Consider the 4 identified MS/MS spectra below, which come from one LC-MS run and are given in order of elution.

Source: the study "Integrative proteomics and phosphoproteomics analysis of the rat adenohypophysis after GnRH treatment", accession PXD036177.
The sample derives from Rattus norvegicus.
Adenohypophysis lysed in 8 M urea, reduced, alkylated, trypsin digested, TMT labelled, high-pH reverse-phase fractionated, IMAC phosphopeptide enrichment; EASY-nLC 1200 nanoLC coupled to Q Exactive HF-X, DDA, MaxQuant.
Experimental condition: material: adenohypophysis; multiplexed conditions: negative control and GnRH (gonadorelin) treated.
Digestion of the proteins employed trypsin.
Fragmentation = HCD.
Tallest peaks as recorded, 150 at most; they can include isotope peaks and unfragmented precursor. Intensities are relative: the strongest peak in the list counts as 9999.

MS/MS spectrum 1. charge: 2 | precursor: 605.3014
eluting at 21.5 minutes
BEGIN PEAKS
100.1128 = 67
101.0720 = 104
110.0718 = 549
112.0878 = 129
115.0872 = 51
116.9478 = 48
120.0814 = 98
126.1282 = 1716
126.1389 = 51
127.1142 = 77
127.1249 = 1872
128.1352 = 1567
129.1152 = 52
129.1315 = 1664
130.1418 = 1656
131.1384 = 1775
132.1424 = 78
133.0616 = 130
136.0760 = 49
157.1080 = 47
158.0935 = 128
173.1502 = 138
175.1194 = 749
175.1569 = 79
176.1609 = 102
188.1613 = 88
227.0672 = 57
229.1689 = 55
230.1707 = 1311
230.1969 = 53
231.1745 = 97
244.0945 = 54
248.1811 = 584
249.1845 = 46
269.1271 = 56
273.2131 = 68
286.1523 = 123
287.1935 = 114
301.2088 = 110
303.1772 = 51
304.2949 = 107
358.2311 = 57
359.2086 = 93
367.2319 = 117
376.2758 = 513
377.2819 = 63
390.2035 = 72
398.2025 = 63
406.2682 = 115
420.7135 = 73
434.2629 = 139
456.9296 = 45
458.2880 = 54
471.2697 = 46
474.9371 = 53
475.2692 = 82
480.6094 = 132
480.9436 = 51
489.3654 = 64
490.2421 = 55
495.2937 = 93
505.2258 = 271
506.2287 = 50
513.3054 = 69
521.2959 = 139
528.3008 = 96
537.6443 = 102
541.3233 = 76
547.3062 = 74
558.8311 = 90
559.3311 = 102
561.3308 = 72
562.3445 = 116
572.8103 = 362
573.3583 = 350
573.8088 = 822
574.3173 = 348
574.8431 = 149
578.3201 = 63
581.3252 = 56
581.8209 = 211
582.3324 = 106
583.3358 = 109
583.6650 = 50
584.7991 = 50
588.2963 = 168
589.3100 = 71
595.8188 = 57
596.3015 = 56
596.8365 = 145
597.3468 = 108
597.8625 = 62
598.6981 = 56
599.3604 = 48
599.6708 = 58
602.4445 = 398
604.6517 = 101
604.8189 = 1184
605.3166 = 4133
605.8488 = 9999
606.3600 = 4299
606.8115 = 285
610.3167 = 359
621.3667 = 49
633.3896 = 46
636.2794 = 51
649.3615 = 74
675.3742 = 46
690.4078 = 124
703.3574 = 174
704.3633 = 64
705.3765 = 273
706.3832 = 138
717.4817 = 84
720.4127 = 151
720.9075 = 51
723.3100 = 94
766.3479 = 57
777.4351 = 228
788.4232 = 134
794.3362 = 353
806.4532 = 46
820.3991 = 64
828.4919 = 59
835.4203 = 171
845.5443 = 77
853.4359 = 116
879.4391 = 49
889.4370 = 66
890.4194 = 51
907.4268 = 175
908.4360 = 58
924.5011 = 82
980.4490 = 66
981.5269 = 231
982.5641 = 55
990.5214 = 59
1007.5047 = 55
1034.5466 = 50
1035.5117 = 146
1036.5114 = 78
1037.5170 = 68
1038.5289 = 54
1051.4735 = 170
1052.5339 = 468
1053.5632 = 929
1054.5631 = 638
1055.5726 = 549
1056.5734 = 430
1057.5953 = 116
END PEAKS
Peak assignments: 175.12 y1 +R, 303.18 y2 +Q, 705.38 y6, 820.40 y7 +D, 390.20 b1 +[TMT6plex]-C[Carbamidomethyl], 505.23 b2 +D, 636.28 b3 +M, 723.31 b4 +S, 794.34 b5 +A, 907.43 b6 +L, 157.11 y1-H2O, 158.09 y1-NH3, 286.15 y2-NH3, 766.35 a5, 596.30 prec-H2O^2+, 101.07 imm Q, 112.09 imm R-NH3, 129.12 imm R, 230.17 cleaved tag, 126.13 reporter ion, 127.12 reporter ion, 128.14 reporter ion, 129.13 reporter ion, 130.14 reporter ion, 131.14 reporter ion, 132.14 reporter ion isotope, 231.17 cleaved tag isotope, 506.23 b2 isotope, 706.38 y6 isotope, 908.44 b6 isotope
Peptide candidates:
1) [TMT6plex]-C[Carbamidomethyl]DMSALQR - strong
Share of listed intensity explained: 29% | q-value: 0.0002 | Precursor neutral mass: 1208.588 Da | Order not shown by the fragments: none

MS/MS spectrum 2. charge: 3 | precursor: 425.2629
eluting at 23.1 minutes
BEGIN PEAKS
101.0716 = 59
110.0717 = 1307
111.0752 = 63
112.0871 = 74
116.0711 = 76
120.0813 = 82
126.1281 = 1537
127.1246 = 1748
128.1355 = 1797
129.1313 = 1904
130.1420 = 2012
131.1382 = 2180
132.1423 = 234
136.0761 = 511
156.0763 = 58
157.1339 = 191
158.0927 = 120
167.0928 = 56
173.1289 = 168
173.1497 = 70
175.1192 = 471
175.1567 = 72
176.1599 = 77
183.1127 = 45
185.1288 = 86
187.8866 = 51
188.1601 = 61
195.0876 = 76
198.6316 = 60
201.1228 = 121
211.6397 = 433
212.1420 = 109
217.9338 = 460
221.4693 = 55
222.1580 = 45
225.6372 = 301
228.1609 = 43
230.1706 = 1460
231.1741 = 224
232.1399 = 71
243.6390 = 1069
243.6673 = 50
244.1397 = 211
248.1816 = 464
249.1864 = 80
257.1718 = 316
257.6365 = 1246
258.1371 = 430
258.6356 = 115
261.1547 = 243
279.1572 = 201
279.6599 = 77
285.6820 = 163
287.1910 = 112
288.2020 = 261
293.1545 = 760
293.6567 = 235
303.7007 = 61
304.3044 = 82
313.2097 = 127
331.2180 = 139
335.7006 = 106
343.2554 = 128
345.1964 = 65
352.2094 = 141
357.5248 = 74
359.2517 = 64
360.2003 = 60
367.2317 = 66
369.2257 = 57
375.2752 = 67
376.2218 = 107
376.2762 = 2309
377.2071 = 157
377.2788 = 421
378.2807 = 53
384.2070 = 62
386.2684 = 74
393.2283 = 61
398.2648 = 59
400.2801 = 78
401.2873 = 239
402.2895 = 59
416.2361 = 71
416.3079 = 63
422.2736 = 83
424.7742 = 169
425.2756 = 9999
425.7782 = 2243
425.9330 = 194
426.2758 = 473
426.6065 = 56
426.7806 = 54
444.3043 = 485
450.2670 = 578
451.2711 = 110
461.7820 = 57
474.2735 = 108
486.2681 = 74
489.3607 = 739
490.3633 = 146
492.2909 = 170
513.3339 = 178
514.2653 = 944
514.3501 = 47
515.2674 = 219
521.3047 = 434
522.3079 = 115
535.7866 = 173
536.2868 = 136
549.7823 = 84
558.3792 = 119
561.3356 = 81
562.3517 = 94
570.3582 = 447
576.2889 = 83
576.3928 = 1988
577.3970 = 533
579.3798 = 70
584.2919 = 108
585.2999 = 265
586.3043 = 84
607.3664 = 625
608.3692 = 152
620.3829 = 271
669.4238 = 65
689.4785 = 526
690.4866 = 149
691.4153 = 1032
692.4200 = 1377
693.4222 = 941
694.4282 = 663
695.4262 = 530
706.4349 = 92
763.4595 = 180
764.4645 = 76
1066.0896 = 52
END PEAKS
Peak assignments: 376.28 y1 +K[TMT6plex], 489.36 y2 +L, 576.39 y3 +S, 689.48 y4 +L, 377.21 b1 +[TMT6plex]-M[Oxidation], 514.27 b2 +H, 257.64 b2^2+, 585.30 b3 +A, 293.15 b3^2+, 359.25 y1-NH3, 558.38 y3-H2O, 450.27 b2-CH4SO, 521.30 b3-CH4SO, 384.21 b5-H2O^2+, 486.27 a2, 110.07 imm H, 230.17 cleaved tag, 126.13 reporter ion, 127.12 reporter ion, 128.14 reporter ion, 129.13 reporter ion, 130.14 reporter ion, 131.14 reporter ion, 111.08 imm H isotope, 132.14 reporter ion isotope, 231.17 cleaved tag isotope, 258.14 b2^2+ isotope, 293.66 b3^2+ isotope, 377.28 y1 isotope, 378.28 y1 2nd isotope, 451.27 b2-CH4SO isotope, 490.36 y2 isotope, 515.27 b2 isotope, 522.31 b3-CH4SO isotope, 577.40 y3 isotope, 586.30 b3 isotope, 690.49 y4 isotope
Peptide candidates:
1) [TMT6plex]-M[Oxidation]HALSLK[TMT6plex] - very strong
Share of listed intensity explained: 47% | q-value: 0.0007 | Precursor neutral mass: 1272.767 Da | Order not shown by the fragments: none

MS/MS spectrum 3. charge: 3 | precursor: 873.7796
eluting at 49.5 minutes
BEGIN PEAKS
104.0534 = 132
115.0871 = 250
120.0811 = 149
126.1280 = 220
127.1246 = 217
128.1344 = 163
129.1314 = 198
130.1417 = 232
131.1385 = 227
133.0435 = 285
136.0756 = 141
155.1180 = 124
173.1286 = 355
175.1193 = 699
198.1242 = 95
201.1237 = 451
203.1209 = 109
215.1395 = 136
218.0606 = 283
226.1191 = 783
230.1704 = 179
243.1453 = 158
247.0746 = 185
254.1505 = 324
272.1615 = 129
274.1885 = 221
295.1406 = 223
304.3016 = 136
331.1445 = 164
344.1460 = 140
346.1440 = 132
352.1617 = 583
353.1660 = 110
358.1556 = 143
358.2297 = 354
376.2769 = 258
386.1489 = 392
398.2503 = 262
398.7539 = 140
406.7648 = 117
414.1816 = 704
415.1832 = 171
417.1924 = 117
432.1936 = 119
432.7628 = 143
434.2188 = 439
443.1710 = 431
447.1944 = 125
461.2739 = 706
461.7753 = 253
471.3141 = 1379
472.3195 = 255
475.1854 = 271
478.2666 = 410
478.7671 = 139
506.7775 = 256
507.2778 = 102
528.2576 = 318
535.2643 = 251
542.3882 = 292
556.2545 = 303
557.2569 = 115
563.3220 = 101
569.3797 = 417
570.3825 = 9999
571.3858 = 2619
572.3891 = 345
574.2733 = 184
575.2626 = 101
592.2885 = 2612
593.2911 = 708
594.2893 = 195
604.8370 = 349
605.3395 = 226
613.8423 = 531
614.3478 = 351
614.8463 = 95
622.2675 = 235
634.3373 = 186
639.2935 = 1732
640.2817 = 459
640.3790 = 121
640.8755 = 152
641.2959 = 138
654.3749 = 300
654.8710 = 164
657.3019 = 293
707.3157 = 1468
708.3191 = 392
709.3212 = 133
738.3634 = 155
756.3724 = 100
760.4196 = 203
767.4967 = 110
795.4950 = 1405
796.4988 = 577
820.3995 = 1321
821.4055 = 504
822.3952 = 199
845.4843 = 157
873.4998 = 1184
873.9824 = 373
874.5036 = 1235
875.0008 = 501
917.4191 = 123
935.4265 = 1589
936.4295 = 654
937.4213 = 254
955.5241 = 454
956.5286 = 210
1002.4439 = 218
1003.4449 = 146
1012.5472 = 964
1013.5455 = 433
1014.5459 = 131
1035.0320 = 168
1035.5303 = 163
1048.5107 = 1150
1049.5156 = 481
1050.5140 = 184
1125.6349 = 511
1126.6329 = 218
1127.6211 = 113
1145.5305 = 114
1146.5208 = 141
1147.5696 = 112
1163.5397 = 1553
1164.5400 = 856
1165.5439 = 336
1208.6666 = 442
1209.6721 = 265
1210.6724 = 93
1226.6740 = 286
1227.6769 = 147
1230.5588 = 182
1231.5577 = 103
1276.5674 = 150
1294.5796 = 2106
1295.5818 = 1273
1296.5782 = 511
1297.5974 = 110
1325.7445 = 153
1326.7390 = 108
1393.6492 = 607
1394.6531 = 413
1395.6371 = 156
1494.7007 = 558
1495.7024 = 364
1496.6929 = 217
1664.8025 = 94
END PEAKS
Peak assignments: 175.12 y1 +R, 274.19 y2 +V, 434.22 y3 +C[Carbamidomethyl], 535.26 y4 +T, 592.29 y5 +G, 707.32 y6 +D, 820.40 y7 +I, 935.43 y8 +D, 1048.51 y9 +L, 1163.54 y10 +D, 1294.58 y11 +M, 1393.65 y12 +V, 1494.70 y13 +T, 1664.80 y15 +GL, 358.23 b1 +[TMT6plex]-Q, 471.31 b2 +L, 570.38 b3 +V, 795.50 b5 +PQ, 955.52 b6 +C[Carbamidomethyl], 1012.55 b7 +G, 1125.63 b8 +L, 1226.67 b9 +T, 1325.74 b10 +V, 417.19 y3-NH3, 574.27 y5-H2O, 575.26 y5-NH3, 917.42 y8-H2O, 1145.53 y10-H2O, 1146.52 y10-NH3, 1276.57 y11-H2O, 1208.67 b9-H2O, 542.39 a3, 767.50 a5, 173.13 int TV-CO, 198.12 int PQ-CO, 201.12 int TV, 215.14 int LT, 218.06 int C[Carbamidomethyl]G, 226.12 int PQ, 247.07 int MD, 254.15 int GLT-H2O, 272.16 int GLT, 331.14 int C[Carbamidomethyl]GL, 344.15 int DLD, 346.14 int VMD, 386.15 int PQC[Carbamidomethyl], 432.19 int C[Carbamidomethyl]GLT, 443.17 int PQC[Carbamidomethyl]G, 447.19 int TVMD, 475.19 int MDLD, 556.25 int PQC[Carbamidomethyl]GL, 657.30 int PQC[Carbamidomethyl]GLT, 104.05 imm M, 133.04 imm C(cam), 230.17 cleaved tag, 126.13 reporter ion, 127.12 reporter ion, 128.13 reporter ion, 129.13 reporter ion, 130.14 reporter ion, 131.14 reporter ion, 472.32 b2 isotope, 557.26 int PQC[Carbamidomethyl]GL isotope, 571.39 b3 isotope, 572.39 b3 2nd isotope, 593.29 y5 isotope, 594.29 y5 2nd isotope, 708.32 y6 isotope, 709.32 y6 2nd isotope, 796.50 b5 isotope, 821.41 y7 isotope, 936.43 y8 isotope, 956.53 b6 isotope, 1013.55 b7 isotope, 1014.55 b7 2nd isotope, 1049.52 y9 isotope, 1050.51 y9 2nd isotope, 1126.63 b8 isotope, 1164.54 y10 isotope, 1165.54 y10 2nd isotope, 1209.67 b9-H2O isotope, 1210.67 b9-H2O 2nd isotope, 1227.68 b9 isotope, 1295.58 y11 isotope, 1296.58 y11 2nd isotope, 1326.74 b10 isotope, 1394.65 y12 isotope, 1495.70 y13 isotope, 1496.69 y13 2nd isotope
Peptide candidates:
1) [TMT6plex]-QLVPQC[Carbamidomethyl]GLTVMDLDIDGTC[Carbamidomethyl]VR - very strong
Share of listed intensity explained: 75% | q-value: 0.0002 | Precursor neutral mass: 2618.317 Da | Order not shown by the fragments: P4-Q5

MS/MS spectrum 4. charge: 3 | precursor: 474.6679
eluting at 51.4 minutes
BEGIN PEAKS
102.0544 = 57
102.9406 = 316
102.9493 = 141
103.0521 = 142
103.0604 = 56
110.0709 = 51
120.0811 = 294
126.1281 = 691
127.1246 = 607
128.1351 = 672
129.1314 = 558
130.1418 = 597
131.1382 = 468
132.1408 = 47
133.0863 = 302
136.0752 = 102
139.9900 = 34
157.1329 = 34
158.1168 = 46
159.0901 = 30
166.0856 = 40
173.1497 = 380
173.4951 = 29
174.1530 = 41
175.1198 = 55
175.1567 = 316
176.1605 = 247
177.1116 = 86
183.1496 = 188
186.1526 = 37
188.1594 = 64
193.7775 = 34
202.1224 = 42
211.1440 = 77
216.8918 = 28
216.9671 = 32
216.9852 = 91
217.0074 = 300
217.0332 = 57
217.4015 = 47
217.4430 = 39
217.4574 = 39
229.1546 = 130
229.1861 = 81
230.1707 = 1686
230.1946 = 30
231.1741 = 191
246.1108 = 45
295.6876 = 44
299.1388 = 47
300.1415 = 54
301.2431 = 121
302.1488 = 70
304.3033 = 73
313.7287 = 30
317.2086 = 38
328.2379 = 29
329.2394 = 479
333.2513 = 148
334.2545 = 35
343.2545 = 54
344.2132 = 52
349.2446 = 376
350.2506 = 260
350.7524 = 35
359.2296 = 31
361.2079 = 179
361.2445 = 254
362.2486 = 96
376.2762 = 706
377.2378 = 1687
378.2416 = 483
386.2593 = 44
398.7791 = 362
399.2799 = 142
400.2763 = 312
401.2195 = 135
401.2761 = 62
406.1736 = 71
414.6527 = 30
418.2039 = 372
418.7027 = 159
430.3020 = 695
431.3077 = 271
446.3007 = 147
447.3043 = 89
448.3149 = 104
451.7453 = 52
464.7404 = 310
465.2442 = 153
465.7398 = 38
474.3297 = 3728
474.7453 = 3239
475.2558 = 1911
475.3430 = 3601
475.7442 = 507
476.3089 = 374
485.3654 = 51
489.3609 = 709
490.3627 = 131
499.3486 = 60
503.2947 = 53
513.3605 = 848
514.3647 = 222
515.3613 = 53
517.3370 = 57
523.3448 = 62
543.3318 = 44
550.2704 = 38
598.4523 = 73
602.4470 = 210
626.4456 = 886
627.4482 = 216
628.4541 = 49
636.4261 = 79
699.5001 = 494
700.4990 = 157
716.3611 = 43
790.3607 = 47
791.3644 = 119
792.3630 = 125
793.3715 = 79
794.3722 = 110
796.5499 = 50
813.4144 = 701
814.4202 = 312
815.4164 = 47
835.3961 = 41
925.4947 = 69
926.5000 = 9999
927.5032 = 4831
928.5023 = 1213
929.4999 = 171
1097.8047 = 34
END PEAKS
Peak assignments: 376.28 y1 +K[TMT6plex], 489.36 y2 +L, 602.45 y3 +I, 699.50 y4 +P, 796.55 y5 +P, 398.78 y5^2+, 329.24 b1 +[TMT6plex]-V, 400.28 b2 +A, 513.36 b3 +L, 626.45 b4 +L, 301.24 a1, 485.37 a3, 598.45 a4, 230.17 cleaved tag, 126.13 reporter ion, 127.12 reporter ion, 128.14 reporter ion, 129.13 reporter ion, 130.14 reporter ion, 131.14 reporter ion, 132.14 reporter ion isotope, 231.17 cleaved tag isotope, 399.28 y5^2+ isotope, 401.28 b2 isotope, 490.36 y2 isotope, 514.36 b3 isotope, 627.45 b4 isotope, 628.45 b4 2nd isotope, 700.50 y4 isotope
Peptide candidates:
1) [TMT6plex]-VALLPPILK[TMT6plex] - very strong
Share of listed intensity explained: 22% | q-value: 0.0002 | Precursor neutral mass: 1420.982 Da | Order not shown by the fragments: none